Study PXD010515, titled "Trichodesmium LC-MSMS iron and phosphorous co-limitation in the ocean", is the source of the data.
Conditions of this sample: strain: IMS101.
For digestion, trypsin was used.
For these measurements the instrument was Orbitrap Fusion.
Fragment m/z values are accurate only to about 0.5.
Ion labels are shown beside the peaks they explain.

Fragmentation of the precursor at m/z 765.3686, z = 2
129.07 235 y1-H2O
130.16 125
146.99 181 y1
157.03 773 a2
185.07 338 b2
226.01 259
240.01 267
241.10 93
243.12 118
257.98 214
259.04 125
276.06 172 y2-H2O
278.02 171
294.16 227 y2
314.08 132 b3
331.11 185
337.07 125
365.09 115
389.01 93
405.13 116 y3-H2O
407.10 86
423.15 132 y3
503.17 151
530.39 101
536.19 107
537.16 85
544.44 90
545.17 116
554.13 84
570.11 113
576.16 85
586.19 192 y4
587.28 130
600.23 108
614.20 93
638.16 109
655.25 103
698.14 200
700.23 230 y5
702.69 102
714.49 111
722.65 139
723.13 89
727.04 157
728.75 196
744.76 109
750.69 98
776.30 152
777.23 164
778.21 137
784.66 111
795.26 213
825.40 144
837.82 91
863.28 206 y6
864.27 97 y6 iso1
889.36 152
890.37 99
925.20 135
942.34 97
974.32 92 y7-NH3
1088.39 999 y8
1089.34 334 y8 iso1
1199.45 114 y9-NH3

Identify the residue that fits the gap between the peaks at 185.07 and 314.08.
The gap is 129.01, which matches glutamate (E), residue mass 129.04.

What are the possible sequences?
#1 ALEQPQYNYEFK (near certain)